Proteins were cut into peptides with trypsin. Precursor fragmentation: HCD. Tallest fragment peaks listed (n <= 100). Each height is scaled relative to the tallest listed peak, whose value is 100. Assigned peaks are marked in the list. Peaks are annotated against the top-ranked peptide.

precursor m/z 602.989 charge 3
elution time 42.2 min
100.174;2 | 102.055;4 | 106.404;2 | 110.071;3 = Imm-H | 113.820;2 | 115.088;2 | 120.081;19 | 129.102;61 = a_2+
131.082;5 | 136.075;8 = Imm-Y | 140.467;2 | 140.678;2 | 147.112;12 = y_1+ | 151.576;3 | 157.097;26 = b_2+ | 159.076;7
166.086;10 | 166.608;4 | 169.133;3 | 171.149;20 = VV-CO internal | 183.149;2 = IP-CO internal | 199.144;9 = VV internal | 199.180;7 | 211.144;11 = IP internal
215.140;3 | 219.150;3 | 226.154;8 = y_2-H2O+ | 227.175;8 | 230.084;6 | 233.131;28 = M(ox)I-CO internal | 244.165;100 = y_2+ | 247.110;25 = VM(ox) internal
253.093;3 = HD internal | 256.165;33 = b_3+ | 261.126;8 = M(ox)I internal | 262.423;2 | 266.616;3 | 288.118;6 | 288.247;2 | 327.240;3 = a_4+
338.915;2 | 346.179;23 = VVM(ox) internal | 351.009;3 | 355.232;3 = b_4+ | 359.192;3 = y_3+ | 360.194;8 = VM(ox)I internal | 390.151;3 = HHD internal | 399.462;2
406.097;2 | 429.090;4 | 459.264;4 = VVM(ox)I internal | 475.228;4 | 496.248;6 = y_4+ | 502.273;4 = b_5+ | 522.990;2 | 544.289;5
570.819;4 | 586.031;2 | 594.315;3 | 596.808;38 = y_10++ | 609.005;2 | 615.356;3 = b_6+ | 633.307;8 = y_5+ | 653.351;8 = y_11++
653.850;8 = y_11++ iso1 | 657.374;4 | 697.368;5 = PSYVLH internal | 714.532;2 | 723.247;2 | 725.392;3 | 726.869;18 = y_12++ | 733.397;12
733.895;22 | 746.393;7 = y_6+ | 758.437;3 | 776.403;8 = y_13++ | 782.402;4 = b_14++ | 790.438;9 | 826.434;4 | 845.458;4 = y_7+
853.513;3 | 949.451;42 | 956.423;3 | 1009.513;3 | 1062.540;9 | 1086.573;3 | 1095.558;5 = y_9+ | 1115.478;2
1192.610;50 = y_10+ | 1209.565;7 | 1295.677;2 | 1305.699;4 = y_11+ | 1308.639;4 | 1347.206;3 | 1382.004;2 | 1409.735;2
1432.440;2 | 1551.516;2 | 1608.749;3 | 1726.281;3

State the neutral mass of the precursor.
Evaluating 3 × (m/z − 1.00728) gives 1805.945 Da.

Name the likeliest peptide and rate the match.
GVVVM(ox)IPSYVLHHDPK
Assignment confidence: 99%

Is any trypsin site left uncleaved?
It has none.